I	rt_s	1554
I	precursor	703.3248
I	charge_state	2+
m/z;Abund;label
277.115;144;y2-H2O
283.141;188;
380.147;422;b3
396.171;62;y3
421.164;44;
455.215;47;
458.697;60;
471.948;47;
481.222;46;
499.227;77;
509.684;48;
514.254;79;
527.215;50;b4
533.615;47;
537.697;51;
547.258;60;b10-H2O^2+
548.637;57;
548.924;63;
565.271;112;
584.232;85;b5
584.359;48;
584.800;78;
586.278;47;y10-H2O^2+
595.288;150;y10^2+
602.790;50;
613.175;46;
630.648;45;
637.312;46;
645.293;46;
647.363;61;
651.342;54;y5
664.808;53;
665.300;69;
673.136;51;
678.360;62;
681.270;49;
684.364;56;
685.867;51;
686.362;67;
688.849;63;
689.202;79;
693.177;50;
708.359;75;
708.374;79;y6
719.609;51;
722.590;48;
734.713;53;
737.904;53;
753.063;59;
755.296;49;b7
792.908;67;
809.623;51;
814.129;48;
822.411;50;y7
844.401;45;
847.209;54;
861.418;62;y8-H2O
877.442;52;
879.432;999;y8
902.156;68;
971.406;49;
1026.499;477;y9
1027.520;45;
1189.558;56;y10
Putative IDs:
1. SEYFGNGRVTEF: firm, 99%
Formula: C63H88N16O21; Monoisotopic mass: 1404.6310 Da; Precursor mass error: +2.9 ppm; Bonds covered: 7 of 11; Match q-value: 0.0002; Measured neutral mass: 1404.635 Da; Order taken from the database: S1-E2, R8-V9, T10-F12

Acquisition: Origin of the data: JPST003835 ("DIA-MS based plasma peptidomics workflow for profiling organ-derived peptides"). The biological source of the sample is Mus musculus. Sample conditions: material: pancreas; extract: endogenous peptide extract. Protease digestion: not performed. These spectra were measured on timsTOF HT.